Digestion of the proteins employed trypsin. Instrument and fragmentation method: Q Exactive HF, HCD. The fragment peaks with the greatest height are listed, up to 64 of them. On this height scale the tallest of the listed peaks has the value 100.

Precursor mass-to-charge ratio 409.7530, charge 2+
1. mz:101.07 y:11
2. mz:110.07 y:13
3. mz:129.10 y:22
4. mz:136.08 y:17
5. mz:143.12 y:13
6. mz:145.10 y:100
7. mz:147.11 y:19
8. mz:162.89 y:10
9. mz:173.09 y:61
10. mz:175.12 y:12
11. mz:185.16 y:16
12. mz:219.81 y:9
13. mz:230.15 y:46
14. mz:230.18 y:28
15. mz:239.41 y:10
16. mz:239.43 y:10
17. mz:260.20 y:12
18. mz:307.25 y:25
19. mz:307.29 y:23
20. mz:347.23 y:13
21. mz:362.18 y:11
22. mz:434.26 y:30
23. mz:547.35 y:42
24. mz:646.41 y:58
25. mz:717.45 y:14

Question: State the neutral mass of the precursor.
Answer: M = (m/z − 1.00728) × 2 = 817.491 Da.

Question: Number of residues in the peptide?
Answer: Its length is 8 residues.

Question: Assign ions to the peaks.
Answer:
129.10 → y1-18
145.10 → a2
147.11 → y1
173.09 → b2
260.20 → y2
347.23 → y3
434.26 → y4
547.35 → y5
646.41 → y6
717.45 → y7

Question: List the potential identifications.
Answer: TAVLSSLK
Certainty: confident
Competing matches: none found

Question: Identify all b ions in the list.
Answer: b2.